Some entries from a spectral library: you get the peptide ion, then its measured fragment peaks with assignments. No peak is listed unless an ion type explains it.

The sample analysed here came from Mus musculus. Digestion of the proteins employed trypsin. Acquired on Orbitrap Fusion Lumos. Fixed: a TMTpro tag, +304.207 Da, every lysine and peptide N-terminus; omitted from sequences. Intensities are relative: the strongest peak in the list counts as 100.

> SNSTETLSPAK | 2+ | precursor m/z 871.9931
305.214 [25] intact tag / 392.246 [20] b1 / 451.320 [42] y1 / 506.289 [16] b2 / 593.322 [13] b3 / 619.411 [100] y3 / 694.372 [8] b4 / 706.443 [51] y4 / 819.527 [10] y5 / 823.412 [30] b5
896.466 [8] a6 / 906.453 [17] b6-H2O / 920.567 [12] y6 / 924.461 [50] b6 / 1009.554 [9] a7 / 1019.529 [12] b7-H2O / 1037.546 [39] b7 / 1106.567 [22] b8-H2O / 1124.576 [42] b8
Posterior probability: 0.99

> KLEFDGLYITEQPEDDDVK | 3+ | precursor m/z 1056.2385
136.075 [7] imm. Y / 199.107 [4] internal-PE-CO / 203.102 [4] internal-TE-CO / 227.102 [6] internal-PE / 231.097 [5] internal-TE / 305.214 [14] intact tag / 342.129 [8] internal-PED / 425.804 [5] b2^2 / 451.319 [75] y1 / 457.155 [5] internal-PEDD
550.388 [36] y2 / 572.183 [10] internal-PEDDD / 665.415 [22] y3 / 737.517 [21] b1 / 780.441 [20] y4 / 850.602 [4] b2 / 895.024 [5] b10^2 / 895.469 [15] y5 / 979.642 [20] b3 / 1006.496 [4] y6-H2O
1024.507 [7] y6 / 1103.553 [7] y7-H2O / 1121.564 [81] y7 / 1126.713 [4] b4 / 1231.614 [10] y8-H2O / 1232.601 [15] y8-NH3 / 1241.737 [59] b5 / 1298.760 [61] b6 / 1383.848 [47] a7 / 1411.842 [100] b7
1479.713 [8] y10 / 1546.912 [21] a8 / 1574.907 [77] b8 / 1687.993 [13] b9 / 1771.028 [11] b10-H2O / 1918.082 [4] b11
Posterior probability: 0.99

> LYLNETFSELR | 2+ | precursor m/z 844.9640
120.081 [16] imm. F / 158.092 [12] y1-NH3 / 175.119 [68] y1 / 271.177 [19] y2-NH3 / 288.203 [100] y2 / 305.214 [66] intact tag / 390.303 [46] a1 / 418.299 [76] b1 / 504.277 [12] y4 / 581.361 [51] b2
651.344 [12] y5 / 666.448 [9] a3 / 694.444 [23] b3 / 752.394 [49] y6 / 808.488 [27] b4 / 836.450 [9] precursor-NH3^2 / 881.435 [11] y7 / 909.532 [10] a5 / 937.525 [29] b5 / 978.456 [12] y8-NH3
995.476 [28] y8 / 1020.570 [16] b6-H2O / 1038.573 [13] b6 / 1108.567 [25] y9 / 1168.619 [13] b7-NH3 / 1271.627 [62] y10 / 1401.709 [12] b9
Posterior probability: 0.99

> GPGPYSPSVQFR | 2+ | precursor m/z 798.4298
158.092 [17] y1-NH3 / 175.119 [60] y1 / 185.091 [10] internal-SP / 305.161 [13] y2-NH3 / 305.214 [55] intact tag / 322.187 [13] y2 / 334.241 [9] a1 / 362.236 [100] b1 / 450.244 [13] y3 / 502.230 [14] internal-PGPYS
516.310 [40] b3 / 549.313 [10] y4 / 716.376 [17] y6-NH3 / 733.398 [49] y6 / 748.429 [11] a5 / 776.425 [37] b5 / 820.431 [27] y7 / 835.463 [13] a6 / 863.458 [44] b6 / 983.487 [10] y8
1029.529 [9] b8-H2O / 1047.540 [9] b8 / 1080.546 [33] y9 / 1128.598 [9] b9-H2O / 1137.568 [19] y10 / 1217.599 [15] y11-NH3 / 1234.618 [90] y11
Posterior probability: 0.99

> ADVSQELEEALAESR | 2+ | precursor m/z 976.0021
175.118 [34] y1 / 262.150 [75] y2 / 305.214 [47] intact tag / 345.141 [9] internal-SQE / 348.255 [21] a1 / 376.251 [34] b1 / 462.230 [13] y4 / 491.277 [100] b2 / 575.316 [12] y5 / 590.345 [24] b3
646.350 [49] y6 / 677.378 [17] b4 / 775.395 [18] y7 / 805.440 [15] b5 / 934.477 [42] b6 / 1017.516 [19] y9 / 1460.720 [11] y13
Posterior probability: 0.99

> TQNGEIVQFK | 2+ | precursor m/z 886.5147
301.115 [4] internal-NGE / 305.214 [34] intact tag / 378.268 [7] a1 / 406.262 [36] b1 / 414.199 [4] internal-NGEI / 451.320 [57] y1 / 506.325 [6] a2 / 534.321 [22] b2 / 598.389 [50] y2 / 620.371 [7] a3
648.365 [26] b3 / 705.386 [16] b4 / 708.436 [8] y3-H2O / 709.423 [18] y3-NH3 / 726.448 [46] y3 / 806.433 [17] a5 / 817.405 [11] b5-NH3 / 825.516 [42] y4 / 834.428 [100] b5 / 877.508 [5] precursor-H2O^2
919.517 [14] a6 / 929.502 [4] b6-H2O / 938.599 [15] y5 / 947.512 [78] b6 / 1018.584 [7] a7 / 1028.565 [5] b7-H2O / 1046.579 [59] b7 / 1067.638 [4] y6 / 1124.663 [14] y7 / 1146.639 [4] a8
1157.612 [8] b8-NH3 / 1174.639 [37] b8 / 1221.678 [4] y8-NH3 / 1238.702 [6] y8 / 1293.709 [4] a9 / 1321.710 [12] b9 / 1349.744 [5] y9-NH3 / 1366.765 [6] y9
Posterior probability: 0.99